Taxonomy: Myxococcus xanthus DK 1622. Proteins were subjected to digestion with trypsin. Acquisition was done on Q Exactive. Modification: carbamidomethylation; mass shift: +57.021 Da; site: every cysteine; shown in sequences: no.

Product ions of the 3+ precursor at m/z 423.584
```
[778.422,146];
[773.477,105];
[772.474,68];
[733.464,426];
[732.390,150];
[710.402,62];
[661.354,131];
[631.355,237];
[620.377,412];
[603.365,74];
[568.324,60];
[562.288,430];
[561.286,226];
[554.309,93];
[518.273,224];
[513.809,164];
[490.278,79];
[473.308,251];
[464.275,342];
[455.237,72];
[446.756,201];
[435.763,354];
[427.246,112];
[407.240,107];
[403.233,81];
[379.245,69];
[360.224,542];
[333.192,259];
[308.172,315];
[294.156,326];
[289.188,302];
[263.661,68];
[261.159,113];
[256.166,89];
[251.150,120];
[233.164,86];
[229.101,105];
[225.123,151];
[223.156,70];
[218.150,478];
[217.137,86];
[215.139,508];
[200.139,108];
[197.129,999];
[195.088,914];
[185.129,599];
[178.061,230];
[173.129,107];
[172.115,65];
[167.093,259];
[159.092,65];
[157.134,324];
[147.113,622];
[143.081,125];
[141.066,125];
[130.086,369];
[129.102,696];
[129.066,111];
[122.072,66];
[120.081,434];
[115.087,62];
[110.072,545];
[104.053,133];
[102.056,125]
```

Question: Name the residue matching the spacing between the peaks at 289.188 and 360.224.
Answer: Observed 71.036, residue mass 71.037, matched to alanine (A).

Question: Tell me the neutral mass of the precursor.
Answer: Neutral mass = 3 × (m/z − 1.00728) = 1267.730 Da.

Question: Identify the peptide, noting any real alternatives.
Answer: ELVGHLFIAAAK
ID confidence: 0.99

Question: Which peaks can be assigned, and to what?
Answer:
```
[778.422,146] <b7-H2O>;
[773.477,105] <unknown>;
[772.474,68] <unknown>;
[733.464,426] <y7>;
[732.390,150] <unknown>;
[710.402,62] <unknown>;
[661.354,131] <unknown>;
[631.355,237] <b6-H2O>;
[620.377,412] <y6>;
[603.365,74] <unknown>;
[568.324,60] <unknown>;
[562.288,430] <unknown>;
[561.286,226] <unknown>;
[554.309,93] <unknown>;
[518.273,224] <b5-H2O>;
[513.809,164] <y10++>;
[490.278,79] <unknown>;
[473.308,251] <y5>;
[464.275,342] <y9++>;
[455.237,72] <internal GHLF>;
[446.756,201] <unknown>;
[435.763,354] <y8++>;
[427.246,112] <y8-NH3++>;
[407.240,107] <internal LVGH>;
[403.233,81] <internal FIAA>;
[379.245,69] <unknown>;
[360.224,542] <y4>;
[333.192,259] <unknown>;
[308.172,315] <internal GHL>;
[294.156,326] <internal VGH>;
[289.188,302] <y3>;
[263.661,68] <unknown>;
[261.159,113] <internal LF>;
[256.166,89] <internal IAA>;
[251.150,120] <internal HL>;
[233.164,86] <internal LF-CO>;
[229.101,105] <unknown>;
[225.123,151] <b2-H2O>;
[223.156,70] <internal HL-CO>;
[218.150,478] <y2>;
[217.137,86] <unknown>;
[215.139,508] <a2>;
[200.139,108] <y2-H2O>;
[197.129,999] <unknown>;
[195.088,914] <internal GH>;
[185.129,599] <internal IA>;
[178.061,230] <unknown>;
[173.129,107] <unknown>;
[172.115,65] <unknown>;
[167.093,259] <internal GH-CO>;
[159.092,65] <unknown>;
[157.134,324] <internal IA-CO>;
[147.113,622] <y1>;
[143.081,125] <internal AA>;
[141.066,125] <unknown>;
[130.086,369] <y1-NH3>;
[129.102,696] <y1-H2O>;
[129.066,111] <unknown>;
[122.072,66] <unknown>;
[120.081,434] <F immonium>;
[115.087,62] <internal AA-CO>;
[110.072,545] <H immonium>;
[104.053,133] <unknown>;
[102.056,125] <a1>
```

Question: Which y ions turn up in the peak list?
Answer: y1, y2, y3, y4, y5, y6, y7, y8, y9 and y10.